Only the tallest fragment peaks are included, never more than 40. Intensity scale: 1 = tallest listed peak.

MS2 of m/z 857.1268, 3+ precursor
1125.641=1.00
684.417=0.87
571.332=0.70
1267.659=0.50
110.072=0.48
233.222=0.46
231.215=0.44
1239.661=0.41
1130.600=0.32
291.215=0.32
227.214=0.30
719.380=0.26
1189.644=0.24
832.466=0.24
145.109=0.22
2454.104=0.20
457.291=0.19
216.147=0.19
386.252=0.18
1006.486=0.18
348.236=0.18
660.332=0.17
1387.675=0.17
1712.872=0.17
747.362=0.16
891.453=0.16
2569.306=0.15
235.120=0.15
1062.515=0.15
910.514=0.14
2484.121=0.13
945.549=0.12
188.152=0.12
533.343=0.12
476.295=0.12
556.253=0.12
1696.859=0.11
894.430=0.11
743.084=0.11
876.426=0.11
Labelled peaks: imm(H) = 110.07 | cleaved tag = 145.11 | a1 = 188.15 | b1 = 216.15 | y1 = 291.22 | y2 = 348.24 | b3 = 386.25 | b4 = 457.29 | y3 = 476.30 | b5 = 571.33 | b6 = 684.42 | y5 = 719.38 | y6 = 832.47 | b8 = 910.51 | y7 = 945.55 | y9-CH4SO = 1125.64 | b10 = 1130.60 | y9 = 1189.64 | a11 = 1239.66 | b11 = 1267.66
Sequence: (+144.10)-AIGANLPEYGHLPM(+15.99)ILNEQGK(+144.10) [99%]
Explained intensity: 65%

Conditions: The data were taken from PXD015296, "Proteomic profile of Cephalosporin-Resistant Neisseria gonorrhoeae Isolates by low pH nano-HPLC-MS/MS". The sample was obtained from Neisseria gonorrhoeae. The study compares the whole-cell proteomes of three extended-spectrum cephalosporin-resistant Neisseria gonorrhoeae clinical isolates with the susceptible reference strain ATCC 49226 to explore resistance mechanisms. All four strains were labelled with iTRAQ 4plex, mixed, and fractionated by high-pH reversed-phase chromatography before low-pH nano-LC-MS/MS. Digestion: trypsin. Instrument of acquisition: Q Exactive.